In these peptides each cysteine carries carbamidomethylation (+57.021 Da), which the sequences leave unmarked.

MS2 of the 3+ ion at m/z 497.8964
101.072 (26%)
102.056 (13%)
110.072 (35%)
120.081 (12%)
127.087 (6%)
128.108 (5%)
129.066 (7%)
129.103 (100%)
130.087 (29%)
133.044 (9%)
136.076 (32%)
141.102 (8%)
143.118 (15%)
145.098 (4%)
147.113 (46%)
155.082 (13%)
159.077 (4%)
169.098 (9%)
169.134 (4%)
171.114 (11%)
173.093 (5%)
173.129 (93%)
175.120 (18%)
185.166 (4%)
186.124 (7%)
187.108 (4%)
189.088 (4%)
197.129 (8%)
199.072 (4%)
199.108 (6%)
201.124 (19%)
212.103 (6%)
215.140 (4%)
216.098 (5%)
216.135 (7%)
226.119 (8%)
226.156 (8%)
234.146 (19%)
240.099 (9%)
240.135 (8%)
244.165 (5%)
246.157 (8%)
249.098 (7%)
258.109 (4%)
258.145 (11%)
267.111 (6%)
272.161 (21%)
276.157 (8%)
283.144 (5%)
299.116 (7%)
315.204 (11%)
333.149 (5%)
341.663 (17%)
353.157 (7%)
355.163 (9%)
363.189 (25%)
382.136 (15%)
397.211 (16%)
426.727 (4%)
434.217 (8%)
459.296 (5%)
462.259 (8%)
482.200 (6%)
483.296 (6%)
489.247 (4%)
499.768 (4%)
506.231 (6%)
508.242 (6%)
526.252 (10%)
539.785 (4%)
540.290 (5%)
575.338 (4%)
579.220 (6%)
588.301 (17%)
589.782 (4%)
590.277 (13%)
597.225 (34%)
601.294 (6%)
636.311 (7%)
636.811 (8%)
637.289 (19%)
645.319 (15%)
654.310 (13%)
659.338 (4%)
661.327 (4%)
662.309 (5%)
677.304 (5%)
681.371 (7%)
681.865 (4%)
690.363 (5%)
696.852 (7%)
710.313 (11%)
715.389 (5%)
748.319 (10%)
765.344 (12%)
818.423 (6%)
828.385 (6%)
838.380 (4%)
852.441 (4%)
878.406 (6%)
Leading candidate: SQHEDLQQEYSK
Confidence: confident
Modifications: none
Formula: C62H94N18O25
Calculated mass: 1490.6638 Da
Share of listed intensity explained: 42%
Bond coverage: 10 of 11
Source protein: Golgi integral membrane protein 4 (DPMN_162102, A0A9D4EPZ3)
Stretches of unproven order: S1-Q2
Peak labels:
imm Q	101.072
imm E	102.056
imm H	110.072
y1-H2O+	129.103
y1-NH3+	130.087
imm Y	136.076
y1+	147.113
b2-NH3+	199.072
y3++	199.108
b2+	216.098
y2-H2O+	216.135
y2+	234.146
b5++	299.116
b3+	353.157
internal HED	382.136
y3+	397.211
b4+	482.200
y4-H2O+	508.242
y4+	526.252
b5-H2O+	579.220
b5+	597.225
y5-NH3+	637.289
y5+	654.310
b6+	710.313
y6-NH3+	765.344
b7+	838.380

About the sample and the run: Biological source: Dreissena rostriformis bugensis. Digestion protease: trypsin. Spectra from Q Exactive HF-X.